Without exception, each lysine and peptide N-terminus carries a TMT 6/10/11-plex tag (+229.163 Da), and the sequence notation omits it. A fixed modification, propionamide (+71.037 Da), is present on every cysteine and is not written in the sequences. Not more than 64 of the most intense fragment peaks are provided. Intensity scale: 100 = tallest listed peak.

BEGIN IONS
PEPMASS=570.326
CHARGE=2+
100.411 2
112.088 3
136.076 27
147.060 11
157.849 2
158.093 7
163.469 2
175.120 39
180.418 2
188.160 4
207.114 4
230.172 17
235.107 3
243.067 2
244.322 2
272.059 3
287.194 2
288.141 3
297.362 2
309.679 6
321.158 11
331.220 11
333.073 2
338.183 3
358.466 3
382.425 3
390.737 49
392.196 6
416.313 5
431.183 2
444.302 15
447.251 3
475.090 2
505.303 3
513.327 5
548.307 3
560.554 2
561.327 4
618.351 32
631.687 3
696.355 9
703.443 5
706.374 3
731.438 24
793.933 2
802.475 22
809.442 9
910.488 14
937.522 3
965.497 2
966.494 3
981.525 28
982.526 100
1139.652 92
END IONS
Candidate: TICIAYR
Posterior probability: 0.60
Also possible: TICLAYR 0.35
Precursor neutral mass: 1138.637 Da
Labelled peaks, taking the likeliest candidate: 175.120 y1; 338.183 y2; 696.355 y5; 809.442 y6; 331.220 b1; 444.302 b2; 618.351 b3; 731.438 b4; 802.475 b5; 158.093 y1-NH3; 321.158 y2-NH3; 392.196 y3-NH3; 416.313 a2; 703.443 a4; 561.327 precursor-H2O^2; 1139.652 precursor; 112.088 imm(R-NH3); 136.076 imm(Y); 230.172 intact tag

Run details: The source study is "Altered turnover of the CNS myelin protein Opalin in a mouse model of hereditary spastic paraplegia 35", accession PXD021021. Biological source: Mus musculus. Sample conditions: material: brain myelin; mixed conditions: wild type and FA2H knockout at 6, 13 and 17 months. Enzyme used for proteolysis: trypsin. Measured on LTQ Orbitrap Velos. Multiply charged fragments may be listed at their singly charged m/z, since the data were charge-deconvoluted.